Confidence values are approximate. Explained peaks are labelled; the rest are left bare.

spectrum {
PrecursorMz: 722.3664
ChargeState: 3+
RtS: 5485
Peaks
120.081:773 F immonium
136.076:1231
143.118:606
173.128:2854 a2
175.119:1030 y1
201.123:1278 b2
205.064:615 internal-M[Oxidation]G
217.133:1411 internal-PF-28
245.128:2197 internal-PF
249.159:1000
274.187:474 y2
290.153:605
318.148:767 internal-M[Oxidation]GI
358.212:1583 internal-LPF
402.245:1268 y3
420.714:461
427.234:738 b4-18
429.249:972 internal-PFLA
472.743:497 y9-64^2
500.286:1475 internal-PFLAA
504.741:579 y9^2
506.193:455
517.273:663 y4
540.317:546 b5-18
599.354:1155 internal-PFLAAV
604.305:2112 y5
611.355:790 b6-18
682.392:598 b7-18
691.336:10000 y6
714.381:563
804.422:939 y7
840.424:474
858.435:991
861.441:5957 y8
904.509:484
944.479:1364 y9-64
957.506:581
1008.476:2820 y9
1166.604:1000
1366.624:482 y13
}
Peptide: SLPFLAAVDSGVM[Oxidation]GISSDQVR (confidence 99%)
Modified residues: oxidation on M13; Molecular formula: C93H153N25O32S; Calculated mass: 2164.0834 Da; Error: -2.8 ppm; Explained intensity: 84%; Species: Homo sapiens; Measured neutral mass: 2164.077 Da; Residues whose order the peaks leave open: S1-L2, P3-V8, D9-V12

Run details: Sample source (organism): Homo sapiens. Sample details: material: saliva; clinical group: healthy; fraction: 7. Ion dissociation was performed by HCD.